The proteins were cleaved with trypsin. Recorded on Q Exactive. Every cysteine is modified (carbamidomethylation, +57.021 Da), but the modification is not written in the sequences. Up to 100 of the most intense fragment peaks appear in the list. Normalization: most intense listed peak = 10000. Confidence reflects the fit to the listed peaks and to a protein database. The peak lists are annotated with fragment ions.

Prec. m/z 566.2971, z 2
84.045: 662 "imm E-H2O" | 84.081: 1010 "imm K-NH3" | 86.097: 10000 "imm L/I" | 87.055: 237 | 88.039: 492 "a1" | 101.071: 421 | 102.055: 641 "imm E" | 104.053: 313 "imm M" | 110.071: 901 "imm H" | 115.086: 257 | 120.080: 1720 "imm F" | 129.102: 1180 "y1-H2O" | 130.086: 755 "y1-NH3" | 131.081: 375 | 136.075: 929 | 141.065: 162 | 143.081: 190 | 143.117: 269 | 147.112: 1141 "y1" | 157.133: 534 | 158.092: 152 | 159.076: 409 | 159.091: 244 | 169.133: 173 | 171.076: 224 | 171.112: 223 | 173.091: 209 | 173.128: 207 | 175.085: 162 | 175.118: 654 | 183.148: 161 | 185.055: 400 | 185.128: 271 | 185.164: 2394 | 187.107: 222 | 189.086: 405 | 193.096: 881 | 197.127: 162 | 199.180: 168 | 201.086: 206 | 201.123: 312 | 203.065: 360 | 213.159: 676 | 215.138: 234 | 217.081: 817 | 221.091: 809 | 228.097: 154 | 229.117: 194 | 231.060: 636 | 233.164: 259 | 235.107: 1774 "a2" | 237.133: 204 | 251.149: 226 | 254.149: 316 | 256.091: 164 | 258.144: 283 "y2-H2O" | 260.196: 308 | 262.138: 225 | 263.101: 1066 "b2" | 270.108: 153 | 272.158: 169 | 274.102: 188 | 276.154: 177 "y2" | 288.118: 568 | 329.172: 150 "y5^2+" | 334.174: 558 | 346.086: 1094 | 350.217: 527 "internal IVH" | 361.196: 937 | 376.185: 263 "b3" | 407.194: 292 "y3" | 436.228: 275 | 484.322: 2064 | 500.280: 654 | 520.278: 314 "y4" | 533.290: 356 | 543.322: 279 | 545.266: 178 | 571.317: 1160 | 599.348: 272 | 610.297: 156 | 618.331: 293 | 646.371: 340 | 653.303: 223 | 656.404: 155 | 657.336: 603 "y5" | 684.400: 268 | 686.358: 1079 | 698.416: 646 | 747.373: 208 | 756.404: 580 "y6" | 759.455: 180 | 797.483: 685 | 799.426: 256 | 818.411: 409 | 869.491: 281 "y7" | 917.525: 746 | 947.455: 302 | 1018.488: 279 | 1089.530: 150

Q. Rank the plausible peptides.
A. DFIVHLMEK
Confidence in the match: near certain, 99%
Another precursor seems to contribute: TRLEALDSASEAAEAEWREK, charge 4, m/z 566.28; its peaks: b4 (500.280) | b5 (571.317) | y4 (618.331) | b6 (684.400) | y5 (747.373) | b7 (799.426) | y6 (818.411) | y7 (947.455) | y8 (1018.488) | y9 (1089.530)